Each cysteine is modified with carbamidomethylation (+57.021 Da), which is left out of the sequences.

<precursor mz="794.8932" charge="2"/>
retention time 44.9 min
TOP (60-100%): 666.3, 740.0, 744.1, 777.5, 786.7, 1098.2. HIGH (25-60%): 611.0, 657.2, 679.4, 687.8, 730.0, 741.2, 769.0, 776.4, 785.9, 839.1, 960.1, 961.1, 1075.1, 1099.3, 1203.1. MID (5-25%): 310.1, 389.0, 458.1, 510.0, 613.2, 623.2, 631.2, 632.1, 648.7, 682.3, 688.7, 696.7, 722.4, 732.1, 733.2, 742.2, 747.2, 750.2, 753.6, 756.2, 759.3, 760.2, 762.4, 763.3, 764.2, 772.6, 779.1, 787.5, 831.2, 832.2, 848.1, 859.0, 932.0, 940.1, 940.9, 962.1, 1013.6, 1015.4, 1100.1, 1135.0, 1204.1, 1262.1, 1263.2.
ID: ITLYGTTVETTDM(ox)K
Match confidence: confident, 99%
PTMs: oxidation on M13
Calculated mass: 1587.7702 Da
Precursor mass error: +1.0 ppm
Share of listed intensity explained: 29%
Order taken from the database: I1-T2, L3-Y4, G5-T6, T11-K14
Identified fragments: y4 = 510.0; y5 = 611.0; b6-18 or y11^2 = 631.2; y12^2 = 687.8; b7-18 = 732.1; y6 = 740.0; y6 M+1 = 741.2; b7 = 750.2; precursor-18^2 = 785.9; b8-18 = 831.2; y7 = 839.1; y8 = 940.1; y10 = 1098.2; y10 M+1 = 1099.3

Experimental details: Peptides were generated by digestion with trypsin. Which fragmentation method? CID. Fragment m/z values are accurate only to about 0.5.